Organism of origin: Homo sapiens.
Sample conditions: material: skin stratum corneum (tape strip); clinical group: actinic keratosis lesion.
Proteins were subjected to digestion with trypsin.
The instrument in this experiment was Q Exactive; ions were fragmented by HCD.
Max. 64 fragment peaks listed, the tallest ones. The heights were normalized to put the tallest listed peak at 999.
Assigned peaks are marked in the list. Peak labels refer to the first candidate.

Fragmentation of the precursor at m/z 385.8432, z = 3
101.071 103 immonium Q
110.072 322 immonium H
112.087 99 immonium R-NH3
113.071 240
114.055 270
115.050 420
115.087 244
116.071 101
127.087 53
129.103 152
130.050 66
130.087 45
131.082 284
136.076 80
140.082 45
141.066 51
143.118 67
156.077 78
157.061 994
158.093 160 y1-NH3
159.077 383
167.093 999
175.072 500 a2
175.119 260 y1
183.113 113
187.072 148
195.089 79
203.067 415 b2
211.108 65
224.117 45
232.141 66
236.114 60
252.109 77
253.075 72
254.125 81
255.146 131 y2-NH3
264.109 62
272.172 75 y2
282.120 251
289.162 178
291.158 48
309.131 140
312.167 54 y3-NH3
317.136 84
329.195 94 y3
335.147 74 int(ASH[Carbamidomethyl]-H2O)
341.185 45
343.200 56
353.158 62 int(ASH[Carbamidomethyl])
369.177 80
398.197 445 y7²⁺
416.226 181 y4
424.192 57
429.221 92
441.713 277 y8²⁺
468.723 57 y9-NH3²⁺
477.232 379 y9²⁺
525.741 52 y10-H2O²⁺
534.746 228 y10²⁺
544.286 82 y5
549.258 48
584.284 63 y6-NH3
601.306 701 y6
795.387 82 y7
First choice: SDASH[Carbamidomethyl]GQSGPR - 0.90
Monoisotopic mass: 1154.5065 Da
Share of listed intensity explained: 43%
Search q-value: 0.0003
Species: Homo sapiens
Order not fixed by the main ion series: none